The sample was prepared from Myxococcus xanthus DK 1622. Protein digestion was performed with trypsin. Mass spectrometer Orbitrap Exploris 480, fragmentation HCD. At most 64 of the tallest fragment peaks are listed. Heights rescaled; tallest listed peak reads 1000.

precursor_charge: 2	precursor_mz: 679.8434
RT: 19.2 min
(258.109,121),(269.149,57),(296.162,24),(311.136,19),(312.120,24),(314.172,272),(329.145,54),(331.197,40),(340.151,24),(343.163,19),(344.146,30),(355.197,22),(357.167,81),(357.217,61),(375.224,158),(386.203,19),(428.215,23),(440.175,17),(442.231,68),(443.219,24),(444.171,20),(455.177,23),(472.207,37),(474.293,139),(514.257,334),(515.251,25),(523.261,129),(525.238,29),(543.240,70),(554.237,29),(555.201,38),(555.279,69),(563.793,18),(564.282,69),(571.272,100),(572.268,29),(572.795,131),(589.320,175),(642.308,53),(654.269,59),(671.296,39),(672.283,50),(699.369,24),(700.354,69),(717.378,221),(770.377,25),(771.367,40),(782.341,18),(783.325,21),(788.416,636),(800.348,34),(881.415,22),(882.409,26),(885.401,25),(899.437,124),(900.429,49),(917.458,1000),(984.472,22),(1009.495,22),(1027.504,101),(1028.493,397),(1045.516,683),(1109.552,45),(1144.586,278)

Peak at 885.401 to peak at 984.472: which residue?
Difference 99.071, in line with valine (V) (residue mass 99.068).

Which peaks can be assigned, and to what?
375.22 y3 +EVK
474.29 y4 +V
589.32 y5 +D
717.38 y6 +Q
788.42 y7 +A
917.46 y8 +E
1045.52 y9 +Q
523.26 y9(2+)
1144.59 y10 +V
572.80 y10(2+)
314.17 b3 +DVV
442.23 b4 +Q
571.27 b5 +E
642.31 b6 +A
885.40 b8 +QD
984.47 b9 +V
357.22 y3-H2O
699.37 y6-H2O
700.35 y6-NH3
386.20 y7-NH3(2+)
900.43 y8-NH3
1027.50 y9-H2O
1028.49 y9-NH3
514.26 y9-H2O(2+)
563.79 y10-H2O(2+)
564.28 y10-NH3(2+)
296.16 b3-H2O
258.11 int QE
311.14 int QEA-H2O
329.15 int QEA
343.16 int QDV
344.15 int DVE
428.22 int VQEA
444.17 int EAQD
472.21 int QDVE

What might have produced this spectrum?
DVVQEAQDVEVK, probability 0.99